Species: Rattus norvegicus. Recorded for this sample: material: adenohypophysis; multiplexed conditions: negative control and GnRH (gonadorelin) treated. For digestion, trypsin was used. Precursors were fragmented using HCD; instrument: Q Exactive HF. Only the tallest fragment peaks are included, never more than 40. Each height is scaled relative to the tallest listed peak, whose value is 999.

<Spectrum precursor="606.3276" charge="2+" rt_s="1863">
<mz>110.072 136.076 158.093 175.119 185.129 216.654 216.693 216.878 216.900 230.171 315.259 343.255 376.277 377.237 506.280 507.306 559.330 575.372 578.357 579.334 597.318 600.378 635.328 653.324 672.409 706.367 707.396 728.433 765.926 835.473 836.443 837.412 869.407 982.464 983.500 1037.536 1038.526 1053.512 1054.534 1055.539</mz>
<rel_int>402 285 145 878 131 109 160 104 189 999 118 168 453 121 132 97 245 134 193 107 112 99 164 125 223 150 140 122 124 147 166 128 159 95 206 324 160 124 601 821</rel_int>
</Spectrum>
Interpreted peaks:
| m/z | ion |
|---|---|
| 230.171 | cleaved tag |
| 175.119 | y1 |
| 1037.536 | b7 |
| 136.076 | Y immonium |
| 559.330 | b3 |
| 672.409 | b4 |
| 343.255 | b1 |
| 869.407 | y7 |
| 835.473 | b5 |
| 158.093 | y1-NH3 |
| 653.324 | y5 |
| 315.259 | a1 |
| 597.318 | parent-H2O(2+) |
Sequence: [+229.1629]-LSEIYSDR, probability 99%
PTMs: a TMT 6/10/11-plex tag on the N-terminus; Chemical formula: C50[13C]4H87N12[15N]O18; Theoretical neutral mass: 1210.6397 Da; Explained intensity: 42%; Bonds covered: 5 of 7; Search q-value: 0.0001; Organism: Rattus norvegicus; Precursor neutral mass: 1210.641 Da; Order taken from the database: S2-E3, S6-D7